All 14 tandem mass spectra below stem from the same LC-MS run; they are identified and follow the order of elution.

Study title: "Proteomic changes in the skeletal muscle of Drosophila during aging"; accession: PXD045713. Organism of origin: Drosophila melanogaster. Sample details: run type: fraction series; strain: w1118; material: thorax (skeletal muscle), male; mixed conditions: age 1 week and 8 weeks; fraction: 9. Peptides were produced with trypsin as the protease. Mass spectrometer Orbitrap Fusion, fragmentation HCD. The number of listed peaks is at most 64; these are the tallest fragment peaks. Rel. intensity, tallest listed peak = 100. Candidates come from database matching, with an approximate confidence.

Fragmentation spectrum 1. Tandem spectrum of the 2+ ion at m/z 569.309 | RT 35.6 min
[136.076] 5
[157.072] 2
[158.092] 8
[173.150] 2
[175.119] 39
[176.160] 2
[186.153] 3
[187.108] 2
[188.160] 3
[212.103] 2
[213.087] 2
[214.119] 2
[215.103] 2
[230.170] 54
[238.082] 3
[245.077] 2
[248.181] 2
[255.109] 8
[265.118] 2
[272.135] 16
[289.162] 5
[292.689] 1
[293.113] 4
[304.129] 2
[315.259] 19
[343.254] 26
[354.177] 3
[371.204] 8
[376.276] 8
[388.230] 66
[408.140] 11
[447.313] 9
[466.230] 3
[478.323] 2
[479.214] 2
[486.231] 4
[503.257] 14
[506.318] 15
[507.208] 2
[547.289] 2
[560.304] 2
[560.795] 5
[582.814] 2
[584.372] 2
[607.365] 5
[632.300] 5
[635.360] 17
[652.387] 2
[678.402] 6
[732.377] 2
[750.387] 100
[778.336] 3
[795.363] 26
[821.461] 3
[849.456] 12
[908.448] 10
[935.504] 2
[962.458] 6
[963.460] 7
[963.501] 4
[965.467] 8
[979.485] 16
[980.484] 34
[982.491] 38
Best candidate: [TMT6plex]-IYEDVNR - 99%
Calculated monoisotopic mass: 1136.6029 Da
Matched intensity: 72%
Peak annotations:
175.119	y1 +R
289.162	y2 +N
388.230	y3 +V
503.257	y4 +D
632.300	y5 +E
795.363	y6 +Y
343.254	b1 +[TMT6plex]-I
506.318	b2 +Y
635.360	b3 +E
750.387	b4 +D
849.456	b5 +V
963.501	b6 +N
158.092	y1-NH3
272.135	y2-NH3
371.204	y3-NH3
486.231	y4-NH3
778.336	y6-NH3
732.377	b4-H2O
315.259	a1
478.323	a2
607.365	a3
821.461	a5
935.504	a6
560.304	prec-H2O++
560.795	prec-NH3++
187.108	internal DV-CO
214.119	internal VN
215.103	internal DV
245.077	internal ED
265.118	internal YE-CO
293.113	internal YE
408.140	internal YED
507.208	internal YEDV
136.076	immonium Y
230.170	cleaved tag

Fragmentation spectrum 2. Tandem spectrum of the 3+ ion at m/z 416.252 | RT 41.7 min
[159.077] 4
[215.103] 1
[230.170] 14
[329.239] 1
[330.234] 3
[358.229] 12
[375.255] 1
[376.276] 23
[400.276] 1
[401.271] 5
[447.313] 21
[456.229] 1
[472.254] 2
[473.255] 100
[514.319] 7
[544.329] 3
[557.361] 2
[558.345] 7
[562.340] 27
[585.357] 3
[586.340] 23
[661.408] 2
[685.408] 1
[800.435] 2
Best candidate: [TMT6plex]-QDLVDAK[TMT6plex] - 99%
Calculated monoisotopic mass: 1245.7334 Da
Matched intensity: 91%
Source protein: Mitochondrial transcription factor A, isoform B (TFAM, Q86BR8)
Peak annotations:
376.276	y1 +K[TMT6plex]
447.313	y2 +A
562.340	y3 +D
661.408	y4 +V
358.229	b1 +[TMT6plex]-Q
473.255	b2 +D
586.340	b3 +L
685.408	b4 +V
800.435	b5 +D
544.329	y3-H2O
456.229	b2-NH3
330.234	a1
558.345	a3
215.103	internal VD
230.170	cleaved tag

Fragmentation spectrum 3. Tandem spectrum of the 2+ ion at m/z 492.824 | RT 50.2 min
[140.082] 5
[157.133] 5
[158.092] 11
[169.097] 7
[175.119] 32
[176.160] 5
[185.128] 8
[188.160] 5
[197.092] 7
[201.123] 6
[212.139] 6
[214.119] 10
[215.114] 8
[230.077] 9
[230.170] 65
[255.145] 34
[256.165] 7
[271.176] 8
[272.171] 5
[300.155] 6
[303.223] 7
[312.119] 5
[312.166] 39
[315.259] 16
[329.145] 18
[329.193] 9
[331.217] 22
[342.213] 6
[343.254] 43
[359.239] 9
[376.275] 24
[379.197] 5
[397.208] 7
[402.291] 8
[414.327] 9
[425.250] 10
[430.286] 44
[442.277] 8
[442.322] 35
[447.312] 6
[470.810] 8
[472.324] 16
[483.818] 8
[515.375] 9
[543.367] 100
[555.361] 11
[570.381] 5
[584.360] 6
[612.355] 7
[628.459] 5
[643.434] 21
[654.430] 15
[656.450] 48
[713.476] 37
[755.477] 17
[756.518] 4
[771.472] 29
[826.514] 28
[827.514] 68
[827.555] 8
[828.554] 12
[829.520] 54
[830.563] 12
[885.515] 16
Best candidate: [TMT6plex]-TVLLGPR - 99%
Calculated monoisotopic mass: 983.6331 Da
Matched intensity: 47%
Source protein: Bifunctional glutamate/proline--tRNA ligase (GluProRS, P28668)
Peak annotations:
175.119	y1 +R
272.171	y2 +P
329.193	y3 +G
442.277	y4 +L
555.361	y5 +L
654.430	y6 +V
331.217	b1 +[TMT6plex]-T
430.286	b2 +V
543.367	b3 +L
656.450	b4 +L
713.476	b5 +G
158.092	y1-NH3
255.145	y2-NH3
312.166	y3-NH3
425.250	y4-NH3
303.223	a1
402.291	a2
515.375	a3
628.459	a4
483.818	prec-H2O++
230.170	cleaved tag

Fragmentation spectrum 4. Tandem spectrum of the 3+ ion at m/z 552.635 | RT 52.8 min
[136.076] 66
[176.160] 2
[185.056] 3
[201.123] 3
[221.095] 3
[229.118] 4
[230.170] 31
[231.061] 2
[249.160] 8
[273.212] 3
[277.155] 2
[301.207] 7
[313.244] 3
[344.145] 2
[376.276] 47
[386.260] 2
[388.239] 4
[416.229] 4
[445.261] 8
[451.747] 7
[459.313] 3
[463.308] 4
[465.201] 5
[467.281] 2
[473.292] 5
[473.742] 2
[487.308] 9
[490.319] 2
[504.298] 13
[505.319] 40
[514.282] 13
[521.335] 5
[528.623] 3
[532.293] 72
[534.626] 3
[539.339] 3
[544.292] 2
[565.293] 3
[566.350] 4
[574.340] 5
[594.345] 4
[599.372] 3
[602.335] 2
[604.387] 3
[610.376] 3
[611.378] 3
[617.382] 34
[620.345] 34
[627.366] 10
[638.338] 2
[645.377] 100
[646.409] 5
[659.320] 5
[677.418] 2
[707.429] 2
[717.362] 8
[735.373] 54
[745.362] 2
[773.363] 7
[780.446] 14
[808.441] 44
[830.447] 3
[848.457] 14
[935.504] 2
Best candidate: [TMT6plex]-ASGSLYLDDEK[TMT6plex] - 99%
Calculated monoisotopic mass: 1654.8820 Da
Matched intensity: 85%
Source protein: Glucosidase II subunit alpha (GCS2alpha, Q7KMM4)
Peak annotations:
376.276	y1 +K[TMT6plex]
505.319	y2 +E
620.345	y3 +D
735.373	y4 +D
848.457	y5 +L
301.207	b1 +[TMT6plex]-A
388.239	b2 +S
445.261	b3 +G
532.293	b4 +S
645.377	b5 +L
808.441	b6 +Y
487.308	y2-H2O
602.335	y3-H2O
717.362	y4-H2O
830.447	y5-H2O
514.282	b4-H2O
627.366	b5-H2O
273.212	a1
504.298	a4
617.382	a5
780.446	a6
201.123	internal SL
229.118	internal LD
231.061	internal DD
249.160	internal LY-CO
277.155	internal LY
344.145	internal LDD
136.076	immonium Y
230.170	cleaved tag

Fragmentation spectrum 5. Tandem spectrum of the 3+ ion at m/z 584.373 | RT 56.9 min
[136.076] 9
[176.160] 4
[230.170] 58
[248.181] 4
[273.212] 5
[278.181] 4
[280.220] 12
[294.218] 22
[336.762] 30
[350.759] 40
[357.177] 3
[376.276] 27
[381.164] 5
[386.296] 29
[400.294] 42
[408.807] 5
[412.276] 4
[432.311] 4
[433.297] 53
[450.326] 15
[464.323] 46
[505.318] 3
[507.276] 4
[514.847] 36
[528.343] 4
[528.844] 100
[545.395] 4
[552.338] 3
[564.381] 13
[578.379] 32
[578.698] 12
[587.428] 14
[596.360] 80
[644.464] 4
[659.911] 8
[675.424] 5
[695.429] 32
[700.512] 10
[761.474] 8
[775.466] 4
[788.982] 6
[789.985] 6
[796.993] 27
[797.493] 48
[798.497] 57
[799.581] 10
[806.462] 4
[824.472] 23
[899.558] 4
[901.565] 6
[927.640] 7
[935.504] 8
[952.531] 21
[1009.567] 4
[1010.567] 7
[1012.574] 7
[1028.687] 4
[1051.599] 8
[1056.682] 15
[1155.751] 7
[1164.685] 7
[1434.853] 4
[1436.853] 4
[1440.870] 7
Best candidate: [TMT6plex]-K[TMT6plex]LVQEVYGK[TMT6plex] - 99%
Calculated monoisotopic mass: 1750.0961 Da
Matched intensity: 64%
Source protein: GEO08323p1 (Dmel\CG31676, Q9VII5)
Peak annotations:
376.276	y1 +K[TMT6plex]
433.297	y2 +G
596.360	y3 +Y
695.429	y4 +V
824.472	y5 +E
952.531	y6 +Q
1051.599	y7 +V
1164.685	y8 +L
587.428	b1 +[TMT6plex]-K[TMT6plex]
294.218	b1++
700.512	b2 +L
350.759	b2++
799.581	b3 +V
400.294	b3++
927.640	b4 +Q
464.323	b4++
1056.682	b5 +E
528.844	b5++
1155.751	b6 +V
578.379	b6++
659.911	b7++ +Y
806.462	y5-H2O
935.504	y6-NH3
1028.687	a5
578.698	prec-NH3+++
357.177	internal VQE
136.076	immonium Y
230.170	cleaved tag

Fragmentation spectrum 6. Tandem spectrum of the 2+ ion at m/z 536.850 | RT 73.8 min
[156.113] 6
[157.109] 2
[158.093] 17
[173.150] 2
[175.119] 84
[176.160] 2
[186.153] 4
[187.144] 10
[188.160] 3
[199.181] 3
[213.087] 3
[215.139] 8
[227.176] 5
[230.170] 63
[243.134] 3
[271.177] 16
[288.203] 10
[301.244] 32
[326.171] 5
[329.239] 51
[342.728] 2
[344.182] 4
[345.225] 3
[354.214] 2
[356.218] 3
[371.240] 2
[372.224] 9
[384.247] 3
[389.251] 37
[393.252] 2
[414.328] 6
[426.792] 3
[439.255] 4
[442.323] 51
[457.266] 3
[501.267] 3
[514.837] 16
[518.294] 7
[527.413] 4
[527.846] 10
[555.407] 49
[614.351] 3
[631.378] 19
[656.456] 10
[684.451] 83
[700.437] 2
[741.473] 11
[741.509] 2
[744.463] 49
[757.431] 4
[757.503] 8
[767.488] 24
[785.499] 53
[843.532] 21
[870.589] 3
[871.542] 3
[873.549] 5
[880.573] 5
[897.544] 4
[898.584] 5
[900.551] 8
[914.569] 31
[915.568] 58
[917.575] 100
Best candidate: [TMT6plex]-VILETLR - 99%
Calculated monoisotopic mass: 1071.6855 Da
Matched intensity: 72%
Source protein: Cytochrome P450 4g1 (Cyp4g1, Q9V3S0)
Peak annotations:
175.119	y1 +R
288.203	y2 +L
389.251	y3 +T
518.294	y4 +E
631.378	y5 +L
744.463	y6 +I
329.239	b1 +[TMT6plex]-V
442.323	b2 +I
555.407	b3 +L
684.451	b4 +E
785.499	b5 +T
898.584	b6 +L
157.109	y1-H2O
158.093	y1-NH3
271.177	y2-NH3
371.240	y3-H2O
372.224	y3-NH3
501.267	y4-NH3
614.351	y5-NH3
767.488	b5-H2O
880.573	b6-H2O
301.244	a1
414.328	a2
527.413	a3
656.456	a4
757.503	a5
870.589	a6
527.846	prec-H2O++
187.144	internal TL-CO
199.181	internal IL-CO
215.139	internal TL
227.176	internal IL
243.134	internal LE
326.171	internal LET-H2O
344.182	internal LET
356.218	internal ILE
457.266	internal ILET
230.170	cleaved tag

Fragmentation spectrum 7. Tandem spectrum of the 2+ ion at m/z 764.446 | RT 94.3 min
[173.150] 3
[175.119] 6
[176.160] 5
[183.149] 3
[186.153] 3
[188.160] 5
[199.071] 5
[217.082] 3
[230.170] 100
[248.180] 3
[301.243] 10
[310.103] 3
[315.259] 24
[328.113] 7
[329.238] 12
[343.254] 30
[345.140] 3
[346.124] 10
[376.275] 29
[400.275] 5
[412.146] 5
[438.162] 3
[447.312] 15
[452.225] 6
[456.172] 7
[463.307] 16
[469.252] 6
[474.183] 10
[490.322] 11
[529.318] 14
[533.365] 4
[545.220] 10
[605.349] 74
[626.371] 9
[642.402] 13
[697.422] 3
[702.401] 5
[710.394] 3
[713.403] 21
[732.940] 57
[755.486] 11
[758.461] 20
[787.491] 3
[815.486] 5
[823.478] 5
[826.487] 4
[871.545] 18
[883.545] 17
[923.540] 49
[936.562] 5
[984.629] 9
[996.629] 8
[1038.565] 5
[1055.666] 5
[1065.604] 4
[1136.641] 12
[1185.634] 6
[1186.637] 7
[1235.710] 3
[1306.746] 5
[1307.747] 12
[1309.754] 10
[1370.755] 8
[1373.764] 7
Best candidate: [TMT6plex]-IFDPISYSK[TMT6plex] - 99%
Calculated monoisotopic mass: 1526.8750 Da
Matched intensity: 50%
Peak annotations:
376.275	y1 +K[TMT6plex]
463.307	y2 +S
626.371	y3 +Y
713.403	y4 +S
826.487	y5 +I
923.540	y6 +P
1038.565	y7 +D
1185.634	y8 +F
343.254	b1 +[TMT6plex]-I
490.322	b2 +F
605.349	b3 +D
702.401	b4 +P
815.486	b5 +I
315.259	a1
787.491	a5
230.170	cleaved tag
1186.637	y8 isotope
Another precursor seems to contribute: [TMT6plex]-VAEILQLPNM[Oxidation]R [z=2] - y1 175.119, b2 400.275, b3 529.318, b4 642.402, b5 755.486, b6 883.545, b7 996.629

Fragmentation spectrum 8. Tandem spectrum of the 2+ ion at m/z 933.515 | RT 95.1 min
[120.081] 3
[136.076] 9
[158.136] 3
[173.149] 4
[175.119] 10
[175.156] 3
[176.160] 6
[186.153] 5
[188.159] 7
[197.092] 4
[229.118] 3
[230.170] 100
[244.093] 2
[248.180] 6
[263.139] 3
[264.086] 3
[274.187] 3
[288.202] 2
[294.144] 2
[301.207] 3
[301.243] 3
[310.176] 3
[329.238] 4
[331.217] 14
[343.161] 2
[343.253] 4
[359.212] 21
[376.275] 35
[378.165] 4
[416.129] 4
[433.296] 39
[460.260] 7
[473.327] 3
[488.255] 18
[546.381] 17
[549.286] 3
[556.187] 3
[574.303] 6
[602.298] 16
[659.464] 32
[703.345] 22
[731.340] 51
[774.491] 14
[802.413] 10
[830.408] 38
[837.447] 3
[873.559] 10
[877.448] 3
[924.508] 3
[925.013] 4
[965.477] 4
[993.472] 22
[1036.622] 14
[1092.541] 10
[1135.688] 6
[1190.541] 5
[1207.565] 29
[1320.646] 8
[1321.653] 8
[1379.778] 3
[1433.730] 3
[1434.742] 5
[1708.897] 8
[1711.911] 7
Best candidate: [TMT6plex]-EENEVYVDLLGK[TMT6plex] - 99%
Calculated monoisotopic mass: 1865.0188 Da
Matched intensity: 84%
Source protein: LD18447p (mRF1, Q9VK20)
Peak annotations:
376.275	y1 +K[TMT6plex]
433.296	y2 +G
546.381	y3 +L
659.464	y4 +L
774.491	y5 +D
873.559	y6 +V
1036.622	y7 +Y
1135.688	y8 +V
359.212	b1 +[TMT6plex]-E
488.255	b2 +E
602.298	b3 +N
731.340	b4 +E
830.408	b5 +V
993.472	b6 +Y
1092.541	b7 +V
1207.565	b8 +D
1320.646	b9 +L
1433.730	b10 +L
1190.541	b8-NH3
331.217	a1
460.260	a2
574.303	a3
703.345	a4
802.413	a5
965.477	a6
924.508	prec-H2O++
229.118	internal EV
244.093	internal EN
263.139	internal VY
343.161	internal NEV
378.165	internal YVD
136.076	immonium Y
230.170	cleaved tag
925.013	prec-H2O++ isotope
1321.653	b9 isotope
1434.742	b10 isotope

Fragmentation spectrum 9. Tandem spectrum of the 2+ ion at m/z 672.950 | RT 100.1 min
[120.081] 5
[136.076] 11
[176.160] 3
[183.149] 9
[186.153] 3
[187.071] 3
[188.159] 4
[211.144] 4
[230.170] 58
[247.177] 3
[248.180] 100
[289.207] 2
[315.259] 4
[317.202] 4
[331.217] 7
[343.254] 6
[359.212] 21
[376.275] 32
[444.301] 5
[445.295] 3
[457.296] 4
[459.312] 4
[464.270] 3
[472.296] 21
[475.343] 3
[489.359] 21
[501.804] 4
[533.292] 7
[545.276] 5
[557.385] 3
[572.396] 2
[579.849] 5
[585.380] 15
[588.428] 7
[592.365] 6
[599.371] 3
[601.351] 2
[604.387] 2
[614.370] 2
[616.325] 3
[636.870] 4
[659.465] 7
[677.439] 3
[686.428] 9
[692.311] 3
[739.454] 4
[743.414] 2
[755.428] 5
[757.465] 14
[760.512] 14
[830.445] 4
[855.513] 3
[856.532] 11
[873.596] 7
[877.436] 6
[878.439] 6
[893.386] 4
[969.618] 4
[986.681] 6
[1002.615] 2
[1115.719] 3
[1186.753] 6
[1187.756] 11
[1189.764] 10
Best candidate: [TMT6plex]-ELITAVLK[TMT6plex] - 99%
Calculated monoisotopic mass: 1343.8794 Da
Matched intensity: 48%
Peak annotations:
376.275	y1 +K[TMT6plex]
489.359	y2 +L
588.428	y3 +V
659.465	y4 +A
760.512	y5 +T
873.596	y6 +I
986.681	y7 +L
359.212	b1 +[TMT6plex]-E
472.296	b2 +L
585.380	b3 +I
686.428	b4 +T
757.465	b5 +A
856.532	b6 +V
969.618	b7 +L
739.454	b5-H2O
331.217	a1
444.301	a2
557.385	a3
230.170	cleaved tag

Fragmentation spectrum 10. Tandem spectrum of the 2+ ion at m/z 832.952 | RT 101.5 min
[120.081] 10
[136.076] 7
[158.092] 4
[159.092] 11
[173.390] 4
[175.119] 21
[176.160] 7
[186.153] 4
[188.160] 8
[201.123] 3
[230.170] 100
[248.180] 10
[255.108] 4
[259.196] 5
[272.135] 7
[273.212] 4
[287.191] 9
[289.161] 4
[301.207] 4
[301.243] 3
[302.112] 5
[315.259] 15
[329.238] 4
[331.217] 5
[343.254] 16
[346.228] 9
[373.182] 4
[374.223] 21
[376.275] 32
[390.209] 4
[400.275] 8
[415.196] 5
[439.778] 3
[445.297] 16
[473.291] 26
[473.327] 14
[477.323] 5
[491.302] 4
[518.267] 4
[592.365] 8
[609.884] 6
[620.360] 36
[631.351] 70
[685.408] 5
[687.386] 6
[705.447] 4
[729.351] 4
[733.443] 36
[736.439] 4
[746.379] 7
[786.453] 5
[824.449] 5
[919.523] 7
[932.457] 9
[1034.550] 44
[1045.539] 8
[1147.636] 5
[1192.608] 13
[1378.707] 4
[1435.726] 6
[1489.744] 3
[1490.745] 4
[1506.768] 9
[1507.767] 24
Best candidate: [TMT6plex]-GSVFLWDLQTNR - 99%
Calculated monoisotopic mass: 1663.8885 Da
Matched intensity: 68%
Source protein: IP10750p (betaG, Q1WWB7)
Peak annotations:
175.119	y1 +R
289.161	y2 +N
390.209	y3 +T
518.267	y4 +Q
631.351	y5 +L
746.379	y6 +D
932.457	y7 +W
1045.539	y8 +L
1192.608	y9 +F
1378.707	y11 +SV
287.191	b1 +[TMT6plex]-G
374.223	b2 +S
473.291	b3 +V
620.360	b4 +F
733.443	b5 +L
919.523	b6 +W
1034.550	b7 +D
1147.636	b8 +L
158.092	y1-NH3
272.135	y2-NH3
373.182	y3-NH3
729.351	y6-NH3
259.196	a1
346.228	a2
445.297	a3
592.365	a4
705.447	a5
302.112	internal WD
415.196	internal LWD
120.081	immonium F
159.092	immonium W
230.170	cleaved tag

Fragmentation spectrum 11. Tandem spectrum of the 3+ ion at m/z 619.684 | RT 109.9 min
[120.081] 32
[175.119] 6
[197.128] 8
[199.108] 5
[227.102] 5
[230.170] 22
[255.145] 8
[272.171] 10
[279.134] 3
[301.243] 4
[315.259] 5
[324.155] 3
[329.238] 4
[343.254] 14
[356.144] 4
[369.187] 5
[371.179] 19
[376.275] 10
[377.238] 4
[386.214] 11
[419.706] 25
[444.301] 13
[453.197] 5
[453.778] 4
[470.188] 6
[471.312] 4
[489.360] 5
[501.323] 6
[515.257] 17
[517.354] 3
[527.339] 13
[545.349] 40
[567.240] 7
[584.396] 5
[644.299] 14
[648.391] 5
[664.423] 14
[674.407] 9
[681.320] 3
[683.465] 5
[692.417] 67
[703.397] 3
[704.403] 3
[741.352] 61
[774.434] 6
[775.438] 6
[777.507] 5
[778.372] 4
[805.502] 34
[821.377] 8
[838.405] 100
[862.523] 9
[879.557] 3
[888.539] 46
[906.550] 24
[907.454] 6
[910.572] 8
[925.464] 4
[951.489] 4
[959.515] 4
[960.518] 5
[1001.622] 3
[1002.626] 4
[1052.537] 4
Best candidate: [TMT6plex]-LTTFLTLPPEENPR - 99%
Calculated monoisotopic mass: 1856.0247 Da
Matched intensity: 84%
Source protein: Intermembrane lipid transfer protein Vps13 (Vps13, A1Z713)
Peak annotations:
175.119	y1 +R
272.171	y2 +P
386.214	y3 +N
515.257	y4 +E
644.299	y5 +E
741.352	y6 +P
371.179	y6++
838.405	y7 +P
419.706	y7++
951.489	y8 +L
1052.537	y9 +T
343.254	b1 +[TMT6plex]-L
444.301	b2 +T
545.349	b3 +T
692.417	b4 +F
805.502	b5 +L
906.550	b6 +T
255.145	y2-NH3
369.187	y3-NH3
821.377	y7-NH3
527.339	b3-H2O
674.407	b4-H2O
888.539	b6-H2O
1001.622	b7-H2O
315.259	a1
517.354	a3
664.423	a4
777.507	a5
199.108	internal PE-CO
227.102	internal PE
324.155	internal PPE
356.144	internal PEE
453.197	internal PPEE
470.188	internal PEEN
567.240	internal PPEEN
120.081	immonium F
230.170	cleaved tag
1002.626	b7-H2O isotope

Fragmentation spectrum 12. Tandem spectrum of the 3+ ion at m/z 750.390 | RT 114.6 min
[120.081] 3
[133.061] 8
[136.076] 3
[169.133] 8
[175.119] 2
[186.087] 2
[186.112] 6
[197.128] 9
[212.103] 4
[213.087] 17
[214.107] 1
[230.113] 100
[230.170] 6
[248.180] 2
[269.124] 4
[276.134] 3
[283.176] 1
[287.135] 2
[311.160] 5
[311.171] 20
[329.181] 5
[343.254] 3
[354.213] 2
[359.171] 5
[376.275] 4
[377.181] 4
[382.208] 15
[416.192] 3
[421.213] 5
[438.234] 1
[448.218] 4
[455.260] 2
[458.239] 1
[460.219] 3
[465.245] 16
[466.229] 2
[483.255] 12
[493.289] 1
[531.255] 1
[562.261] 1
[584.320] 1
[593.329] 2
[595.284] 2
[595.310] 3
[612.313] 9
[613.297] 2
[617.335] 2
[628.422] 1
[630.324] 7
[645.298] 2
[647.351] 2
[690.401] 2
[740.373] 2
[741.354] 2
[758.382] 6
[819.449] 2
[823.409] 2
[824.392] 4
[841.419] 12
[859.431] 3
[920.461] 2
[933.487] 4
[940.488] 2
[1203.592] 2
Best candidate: [TMT6plex]-LPSYENLPWTAMAGSAGVR - 90%
Calculated monoisotopic mass: 2248.1513 Da
Matched intensity: 8%
Source protein: Nuclear pore complex protein Nup133 (Nup133, Q9VCW3)
Peak annotations:
175.119	y1 +R
617.335	y7
920.461	y10 +TAM
1203.592	y12 +PW
343.254	b1 +[TMT6plex]-L
690.401	b4 +PSY
819.449	b5 +E
933.487	b6 +N
136.076	immonium Y
230.170	cleaved tag

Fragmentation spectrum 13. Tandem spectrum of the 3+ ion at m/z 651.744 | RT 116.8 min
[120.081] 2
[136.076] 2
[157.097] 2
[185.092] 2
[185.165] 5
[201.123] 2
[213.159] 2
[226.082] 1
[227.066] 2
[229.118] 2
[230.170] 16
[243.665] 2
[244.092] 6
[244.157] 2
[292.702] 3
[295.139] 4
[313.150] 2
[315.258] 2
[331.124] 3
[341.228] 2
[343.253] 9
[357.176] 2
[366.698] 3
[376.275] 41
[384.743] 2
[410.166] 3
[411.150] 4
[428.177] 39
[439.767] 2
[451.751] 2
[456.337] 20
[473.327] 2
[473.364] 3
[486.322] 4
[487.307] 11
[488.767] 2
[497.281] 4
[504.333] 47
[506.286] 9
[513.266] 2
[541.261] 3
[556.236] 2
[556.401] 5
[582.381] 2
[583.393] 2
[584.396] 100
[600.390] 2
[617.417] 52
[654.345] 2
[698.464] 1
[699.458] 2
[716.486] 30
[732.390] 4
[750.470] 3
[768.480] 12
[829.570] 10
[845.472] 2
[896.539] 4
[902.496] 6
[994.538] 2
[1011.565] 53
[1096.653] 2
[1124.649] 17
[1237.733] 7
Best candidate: [TMT6plex]-LLQPSQDLLVLQK[TMT6plex] - 99%
Calculated monoisotopic mass: 1952.2076 Da
Matched intensity: 88%
Peak annotations:
376.275	y1 +K[TMT6plex]
504.333	y2 +Q
617.417	y3 +L
716.486	y4 +V
829.570	y5 +L
343.253	b1 +[TMT6plex]-L
456.337	b2 +L
584.396	b3 +Q
768.480	b5 +PS
896.539	b6 +Q
1011.565	b7 +D
1124.649	b8 +L
1237.733	b9 +L
486.322	y2-H2O
487.307	y2-NH3
244.157	y2-NH3++
600.390	y3-NH3
699.458	y4-NH3
750.470	b5-H2O
994.538	b7-NH3
315.258	a1
556.401	a3
1096.653	a8
157.097	internal PS-CO
185.092	internal PS
185.165	internal LV-CO
201.123	internal DL-CO
213.159	internal LV
229.118	internal DL
244.092	internal QD
295.139	internal QPS-H2O
313.150	internal QPS
331.124	internal SQD
357.176	internal QDL
428.177	internal PSQD
541.261	internal PSQDL
654.345	internal PSQDLL
230.170	cleaved tag

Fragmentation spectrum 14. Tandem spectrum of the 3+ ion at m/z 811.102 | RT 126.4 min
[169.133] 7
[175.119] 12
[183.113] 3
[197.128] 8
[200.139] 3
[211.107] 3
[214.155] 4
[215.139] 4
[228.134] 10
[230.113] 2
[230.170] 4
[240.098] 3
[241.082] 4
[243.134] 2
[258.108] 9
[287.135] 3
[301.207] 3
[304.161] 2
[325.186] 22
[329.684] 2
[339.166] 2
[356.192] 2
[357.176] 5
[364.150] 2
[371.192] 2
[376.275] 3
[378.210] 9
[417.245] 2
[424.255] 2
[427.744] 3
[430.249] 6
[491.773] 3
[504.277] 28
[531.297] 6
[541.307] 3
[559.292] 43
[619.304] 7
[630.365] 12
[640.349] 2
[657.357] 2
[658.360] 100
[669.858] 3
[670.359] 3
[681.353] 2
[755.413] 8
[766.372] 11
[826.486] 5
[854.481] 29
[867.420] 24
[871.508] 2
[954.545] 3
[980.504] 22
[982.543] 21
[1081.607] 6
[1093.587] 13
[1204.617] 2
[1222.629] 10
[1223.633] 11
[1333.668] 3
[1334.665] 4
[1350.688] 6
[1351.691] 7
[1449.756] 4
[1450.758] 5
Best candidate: [TMT6plex]-AEEVPVQVQEIITFDSLER - 99%
Calculated monoisotopic mass: 2430.2845 Da
Matched intensity: 92%
Source protein: Titin (sls, Q9I7U4)
Peak annotations:
175.119	y1 +R
304.161	y2 +E
417.245	y3 +L
504.277	y4 +S
619.304	y5 +D
766.372	y6 +F
867.420	y7 +T
980.504	y8 +I
1093.587	y9 +I
1222.629	y10 +E
1350.688	y11 +Q
1449.756	y12 +V
301.207	b1 +[TMT6plex]-A
430.249	b2 +E
559.292	b3 +E
658.360	b4 +V
755.413	b5 +P
854.481	b6 +V
982.543	b7 +Q
1081.607	b8 +V
287.135	y2-NH3
1204.617	y10-H2O
1333.668	y11-NH3
640.349	b4-H2O
531.297	a3
630.365	a4
826.486	a6
954.545	a7
169.133	internal VP-CO
197.128	internal VP
200.139	internal VQ-CO
215.139	internal IT
228.134	internal VQ
230.113	internal QE-CO
240.098	internal QE-H2O
243.134	internal EI
258.108	internal QE
325.186	internal PVQ
339.166	internal VQE-H2O
356.192	internal QVQ
357.176	internal VQE
364.150	internal TFD
371.192	internal QEI
424.255	internal VPVQ
681.353	internal PVQVQE
230.170	cleaved tag
1223.633	y10 isotope
1334.665	y11-NH3 isotope
1351.691	y11 isotope
1450.758	y12 isotope